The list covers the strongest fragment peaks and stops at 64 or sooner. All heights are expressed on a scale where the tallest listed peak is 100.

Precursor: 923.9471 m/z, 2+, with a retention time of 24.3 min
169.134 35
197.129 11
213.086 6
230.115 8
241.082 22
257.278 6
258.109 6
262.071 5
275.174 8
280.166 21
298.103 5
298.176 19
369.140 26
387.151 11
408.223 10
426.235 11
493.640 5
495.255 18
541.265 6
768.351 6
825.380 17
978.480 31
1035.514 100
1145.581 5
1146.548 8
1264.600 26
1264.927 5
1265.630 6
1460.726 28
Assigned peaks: no assignments
First choice: no confident match
Observed mass: 1845.880 Da

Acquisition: Species: Sordaria macrospora. Recorded for this sample: genotype: wild type; medium: SWG medium. Enzymatic digestion was performed using trypsin. MS instrument: Q Exactive HF | fragmentation: HCD.